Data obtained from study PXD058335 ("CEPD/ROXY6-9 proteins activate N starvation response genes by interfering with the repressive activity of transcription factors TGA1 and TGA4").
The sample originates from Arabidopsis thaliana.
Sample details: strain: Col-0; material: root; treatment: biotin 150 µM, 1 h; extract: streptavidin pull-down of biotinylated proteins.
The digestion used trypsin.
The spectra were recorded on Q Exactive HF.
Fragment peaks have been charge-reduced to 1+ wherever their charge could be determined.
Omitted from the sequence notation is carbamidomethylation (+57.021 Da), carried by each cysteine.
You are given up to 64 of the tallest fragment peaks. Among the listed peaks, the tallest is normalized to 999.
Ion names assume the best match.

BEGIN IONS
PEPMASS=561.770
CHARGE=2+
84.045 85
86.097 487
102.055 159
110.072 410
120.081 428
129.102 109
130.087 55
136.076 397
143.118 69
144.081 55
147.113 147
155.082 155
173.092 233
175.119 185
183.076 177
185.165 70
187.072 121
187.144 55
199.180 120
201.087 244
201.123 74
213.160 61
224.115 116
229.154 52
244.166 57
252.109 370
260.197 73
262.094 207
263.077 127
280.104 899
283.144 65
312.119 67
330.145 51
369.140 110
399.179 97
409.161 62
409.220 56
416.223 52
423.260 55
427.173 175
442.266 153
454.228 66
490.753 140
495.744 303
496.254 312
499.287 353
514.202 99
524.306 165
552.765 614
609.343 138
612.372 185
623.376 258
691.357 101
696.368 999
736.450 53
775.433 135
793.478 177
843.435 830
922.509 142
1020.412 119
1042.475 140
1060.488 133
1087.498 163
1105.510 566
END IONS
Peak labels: {"86.097": "immonium L/I", "110.072": "immonium H", "120.081": "immonium F", "175.119": "y1", "201.123": "internal-SL", "252.109": "a2", "262.094": "b2-H2O", "263.077": "b2-NH3", "280.104": "b2", "399.179": "a3", "409.161": "b3-H2O", "409.220": "y3", "427.173": "b3", "490.753": "y8++", "496.254": "y4", "514.202": "b4", "552.765": "parent-H2O++", "696.368": "y6", "843.435": "y7"}
Proposed sequence: [+27.9949]-NHFSLSSFR [fairly high]
PTMs: formylation on the N-terminus
Formula: C50H71N15O15
Calculated mass: 1121.5254 Da
Explained intensity: 51%
Bond coverage: 7 of 8
Measured neutral mass: 1121.525 Da
Residues whose order the peaks leave open: S7-F8